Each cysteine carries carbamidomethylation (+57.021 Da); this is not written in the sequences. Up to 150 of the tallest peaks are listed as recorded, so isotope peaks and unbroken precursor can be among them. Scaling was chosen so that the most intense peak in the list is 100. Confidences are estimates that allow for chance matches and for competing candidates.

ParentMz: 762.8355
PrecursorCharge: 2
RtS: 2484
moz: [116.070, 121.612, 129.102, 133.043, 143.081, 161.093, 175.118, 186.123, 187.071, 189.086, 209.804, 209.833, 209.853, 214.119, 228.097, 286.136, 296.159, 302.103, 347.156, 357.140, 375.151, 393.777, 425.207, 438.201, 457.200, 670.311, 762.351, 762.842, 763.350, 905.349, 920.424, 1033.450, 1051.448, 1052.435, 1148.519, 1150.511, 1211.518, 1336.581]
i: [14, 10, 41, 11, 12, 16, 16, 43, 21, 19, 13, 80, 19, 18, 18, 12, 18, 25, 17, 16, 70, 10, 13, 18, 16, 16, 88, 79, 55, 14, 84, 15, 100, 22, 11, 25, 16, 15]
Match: STGEVMGSDHTFEK
How sure: probable
Next best: none
Mass error: +0.1 ppm | Backbone bonds with an ion: 3 of 13 | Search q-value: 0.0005 | Order not fixed by the main ion series: S1-T2, G3-E4, M6-K14
Fragment annotation:
129.102 y1-H2O
161.093 a2
187.071 GE internal
189.086 b2
228.097 b3-H2O
347.156 a4
357.140 b4-H2O
375.151 b4
1051.448 y9
1150.511 y10
1336.581 y12

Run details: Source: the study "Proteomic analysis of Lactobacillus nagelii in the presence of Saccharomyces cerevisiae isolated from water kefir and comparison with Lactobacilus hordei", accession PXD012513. Cultures TCA-precipitated, acetone washed, urea lysis with glass-bead disruption, DTT reduction, chloroacetamide alkylation, trypsin digestion, C18 desalting; nanoLC C18 120 min gradient on Q Exactive HF, data-dependent HCD, label-free. Sample details: organism: Liquorilactobacillus hordei; strain: TMW 1.1822; material: whole culture cells; treatment: none (single culture); time: 10 hour; medium: water kefir medium. The proteins were cleaved with trypsin. Setup: Q Exactive HF, HCD.